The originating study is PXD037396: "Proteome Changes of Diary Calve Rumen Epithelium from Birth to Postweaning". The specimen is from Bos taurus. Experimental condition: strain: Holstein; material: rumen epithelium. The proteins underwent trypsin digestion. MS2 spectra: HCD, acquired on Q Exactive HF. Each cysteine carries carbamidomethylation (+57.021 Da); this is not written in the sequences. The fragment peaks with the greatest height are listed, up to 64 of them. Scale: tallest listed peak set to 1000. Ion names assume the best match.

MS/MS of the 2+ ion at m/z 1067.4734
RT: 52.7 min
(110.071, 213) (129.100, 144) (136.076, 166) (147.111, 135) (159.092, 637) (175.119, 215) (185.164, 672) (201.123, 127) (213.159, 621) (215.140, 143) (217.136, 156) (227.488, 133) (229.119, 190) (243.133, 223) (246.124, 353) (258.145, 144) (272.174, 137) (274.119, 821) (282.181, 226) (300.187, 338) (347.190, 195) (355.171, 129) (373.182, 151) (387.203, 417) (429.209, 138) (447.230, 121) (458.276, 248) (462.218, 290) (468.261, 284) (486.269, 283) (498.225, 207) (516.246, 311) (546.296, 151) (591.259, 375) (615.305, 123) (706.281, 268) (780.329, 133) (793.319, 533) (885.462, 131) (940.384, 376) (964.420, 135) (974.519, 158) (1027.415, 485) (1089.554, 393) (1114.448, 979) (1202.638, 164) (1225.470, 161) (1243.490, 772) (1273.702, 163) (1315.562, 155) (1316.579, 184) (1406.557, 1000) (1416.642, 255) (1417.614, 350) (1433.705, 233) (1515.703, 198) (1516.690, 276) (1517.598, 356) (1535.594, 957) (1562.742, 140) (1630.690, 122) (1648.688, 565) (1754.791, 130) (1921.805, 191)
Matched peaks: y1 +K at 147.11; y3 +AE at 347.19; y4 +D at 462.22; y5 +E at 591.26; y6 +D at 706.28; y7 +S at 793.32; y8 +F at 940.38; y9 +S at 1027.42; y10 +S at 1114.45; y11 +E at 1243.49; y12 +Y at 1406.56; y13 +E at 1535.59; y14 +L at 1648.69; y16 +SW at 1921.81; b2 +IV at 213.16; b3 +S at 300.19; b4 +W at 486.27; y1-H2O at 129.10; y2-H2O at 258.15; y11-H2O at 1225.47; y13-H2O at 1517.60; y14-H2O at 1630.69; b3-H2O at 282.18; b4-H2O at 468.26; a2 at 185.16; a4 at 458.28; internal LE-CO at 215.14; internal LE at 243.13; internal SW-CO at 246.12; internal SW at 274.12; internal SWL at 387.20; internal WLE at 429.21; internal SWLE at 516.25; imm. Y at 136.08; imm. W at 159.09
Best match: IVSWLEYESSFSDEDAEK
Match confidence: 99%
PTMs: none
Molecular formula: C95H136N20O36
Calculated mass: 2132.9426 Da
Explained intensity: 73%
Bonds covered: 15 of 17
Species: Bos taurus
Residues the ladder does not order: I1-V2, A16-E17